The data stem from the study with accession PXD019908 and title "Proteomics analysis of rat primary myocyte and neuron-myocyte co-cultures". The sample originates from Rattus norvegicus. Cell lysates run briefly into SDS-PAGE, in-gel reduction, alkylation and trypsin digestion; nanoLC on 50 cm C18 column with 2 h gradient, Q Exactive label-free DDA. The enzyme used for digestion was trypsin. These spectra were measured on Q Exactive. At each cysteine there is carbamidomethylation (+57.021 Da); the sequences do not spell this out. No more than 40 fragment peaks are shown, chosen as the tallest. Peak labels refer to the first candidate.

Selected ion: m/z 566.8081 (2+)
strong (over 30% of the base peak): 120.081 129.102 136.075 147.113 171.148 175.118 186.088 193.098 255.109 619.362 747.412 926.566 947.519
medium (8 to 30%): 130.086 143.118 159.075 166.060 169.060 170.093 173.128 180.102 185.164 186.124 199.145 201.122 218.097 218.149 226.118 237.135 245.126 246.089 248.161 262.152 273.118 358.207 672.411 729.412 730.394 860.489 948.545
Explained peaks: {"175.118": "y1", "262.152": "y2", "619.362": "y5", "747.412": "y6", "860.489": "y7", "947.519": "y8", "186.088": "b2", "273.118": "b3", "358.207": "y3-NH3", "729.412": "y6-H2O", "730.394": "y6-NH3", "169.060": "b2-NH3", "255.109": "b3-H2O", "245.126": "a3", "173.128": "int(SI-CO)", "201.122": "int(SI)", "226.118": "int(QP)", "120.081": "imm(F)"}
Interpretation: GQSIQPFISR (99%)
Molecular formula: C50H81N15O15 | Precursor error: -1.8 ppm | Bond coverage: 6 of 9 | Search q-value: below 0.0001 | Measured neutral mass: 1131.602 Da